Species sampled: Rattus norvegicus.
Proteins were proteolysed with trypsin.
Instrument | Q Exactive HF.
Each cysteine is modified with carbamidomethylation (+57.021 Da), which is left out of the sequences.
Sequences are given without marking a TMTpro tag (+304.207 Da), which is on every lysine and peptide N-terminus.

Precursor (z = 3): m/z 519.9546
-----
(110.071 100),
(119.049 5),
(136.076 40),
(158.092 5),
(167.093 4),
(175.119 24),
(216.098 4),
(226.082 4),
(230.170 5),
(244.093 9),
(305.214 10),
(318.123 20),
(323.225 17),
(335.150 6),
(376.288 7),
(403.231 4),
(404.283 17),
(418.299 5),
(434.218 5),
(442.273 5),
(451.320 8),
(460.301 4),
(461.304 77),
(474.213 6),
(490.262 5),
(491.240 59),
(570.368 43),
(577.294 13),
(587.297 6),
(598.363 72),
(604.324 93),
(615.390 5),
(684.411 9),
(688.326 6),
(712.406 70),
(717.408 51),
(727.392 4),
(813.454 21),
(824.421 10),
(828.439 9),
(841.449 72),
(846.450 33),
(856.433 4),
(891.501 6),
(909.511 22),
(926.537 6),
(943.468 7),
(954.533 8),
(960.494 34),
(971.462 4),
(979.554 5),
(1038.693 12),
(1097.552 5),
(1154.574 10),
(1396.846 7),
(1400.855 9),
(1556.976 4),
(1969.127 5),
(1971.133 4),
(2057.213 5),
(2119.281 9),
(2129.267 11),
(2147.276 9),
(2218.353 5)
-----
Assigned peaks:
110.071	imm(H)
158.092	y(1)-NH3
175.119	y(1)
216.098	int NE-CO
226.082	int NE-H2O
244.093	int NE
305.214	cleaved tag
318.123	y(2)-NH3
335.150	y(2)
376.288	a(1)
404.283	b(1)
434.218	y(3)
461.304	b(2)
474.213	y(4)-NH3
491.240	y(4)
570.368	a(3)
587.297	y(5)-NH3
598.363	b(3)
604.324	y(5)
684.411	a(4)
712.406	b(4)
717.408	y(6)
813.454	a(5)
824.421	b(5)-NH3
828.439	y(7)-H2O
841.449	b(5)
846.450	y(7)
926.537	a(6)
943.468	y(8)-NH3
954.533	b(6)
960.494	y(8)
1097.552	y(9)
1154.574	y(10)
ID: VGHNEIIGVCR
ID confidence: 99%
Molecular formula: C60[13C]7H113N19[15N]2O19S; Calculated mass: 1556.8418 Da; Matched intensity: 78%; Bonds covered: 10 of 10; Source protein: Synaptotagmin-6 (Syt6, Q62746); Residues: 457-467; Species: Rattus norvegicus; Observed mass: 1556.842 Da; Stretches of unproven order: none